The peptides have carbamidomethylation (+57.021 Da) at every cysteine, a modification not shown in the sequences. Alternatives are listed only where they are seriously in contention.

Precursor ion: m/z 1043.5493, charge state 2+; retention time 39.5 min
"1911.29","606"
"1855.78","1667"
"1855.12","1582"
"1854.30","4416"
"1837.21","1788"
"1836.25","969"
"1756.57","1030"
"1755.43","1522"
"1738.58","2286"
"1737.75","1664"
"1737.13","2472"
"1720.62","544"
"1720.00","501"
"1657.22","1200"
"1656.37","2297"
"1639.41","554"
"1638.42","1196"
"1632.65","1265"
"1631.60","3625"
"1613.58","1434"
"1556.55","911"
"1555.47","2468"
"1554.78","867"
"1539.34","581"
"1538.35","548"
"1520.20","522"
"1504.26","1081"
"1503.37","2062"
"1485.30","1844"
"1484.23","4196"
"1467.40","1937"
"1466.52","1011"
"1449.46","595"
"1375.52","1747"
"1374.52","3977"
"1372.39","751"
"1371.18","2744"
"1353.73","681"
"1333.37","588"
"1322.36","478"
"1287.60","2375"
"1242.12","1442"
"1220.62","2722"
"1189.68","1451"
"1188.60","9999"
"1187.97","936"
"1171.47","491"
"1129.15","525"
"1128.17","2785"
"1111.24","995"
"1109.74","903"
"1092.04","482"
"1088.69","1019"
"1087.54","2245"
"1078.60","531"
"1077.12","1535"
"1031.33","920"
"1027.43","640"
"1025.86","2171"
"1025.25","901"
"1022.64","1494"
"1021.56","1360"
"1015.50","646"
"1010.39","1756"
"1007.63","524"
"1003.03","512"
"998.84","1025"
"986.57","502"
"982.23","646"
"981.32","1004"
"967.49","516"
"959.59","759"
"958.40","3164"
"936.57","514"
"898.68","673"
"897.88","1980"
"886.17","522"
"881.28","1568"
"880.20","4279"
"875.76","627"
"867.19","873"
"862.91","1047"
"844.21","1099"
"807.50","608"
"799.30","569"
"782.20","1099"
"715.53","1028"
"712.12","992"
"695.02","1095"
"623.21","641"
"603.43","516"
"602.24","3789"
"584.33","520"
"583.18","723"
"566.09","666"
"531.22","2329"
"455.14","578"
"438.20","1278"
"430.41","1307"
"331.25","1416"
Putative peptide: AGNLVQESVTENEIATVVGR [99%]
Modified residues: none
Molecular formula: C87H148N26O33
Calculated mass: 2085.0702 Da
Share of listed intensity explained: 55%
Bonds covered: 11 of 19
Protein match: Chaperone protein ClpB (clpB, A0A2T5IAE4)
Organism: Trichococcus patagoniensis
Peak assignments: 331.25 [y3]; 438.20 [b5-NH3]; 455.14 [b5]; 531.22 [y5]; 566.09 [b6-NH3]; 583.18 [b6]; 602.24 [y6]; 603.43 [y6 M+1]; 695.02 [b7-NH3]; 712.12 [b7]; 782.20 [b8-NH3]; 799.30 [b8]; 844.21 [y8]; 880.20 [b9-H2O]; 958.40 [y9]; 959.59 [y9 M+1]; 981.32 [b10-H2O]; 1087.54 [y10]; 1088.69 [y10 M+1]; 1111.24 [b11-NH3]; 1128.17 [b11]; 1129.15 [b11 M+1]; 1171.47 [y11-NH3]; 1188.60 [y11]; 1189.68 [y11 M+1]; 1287.60 [y12]; 1374.52 [y13]; 1375.52 [y13 M+1]; 1466.52 [b14-H2O]; 1467.40 [b14-NH3]; 1484.23 [b14]; 1485.30 [b14 M+1]; 1503.37 [y14]; 1504.26 [y14 M+1]; 1555.47 [b15]; 1556.55 [b15 M+1]; 1613.58 [y15-H2O]; 1631.60 [y15]; 1632.65 [y15 M+1]; 1737.75 [b17-H2O]; 1738.58 [b17-NH3]

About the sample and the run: The material is from Trichococcus patagoniensis. The sample: strain: DSM 18806T; material: cells; treatment: growth at 0 °C; extract: French press lysate, in-gel tryptic digest; fraction: gel slice b. Protease used: trypsin. The fragmentation method was CID, and the measurements were made on LTQ Orbitrap. Expect fragment mass errors of up to 0.5 m/z.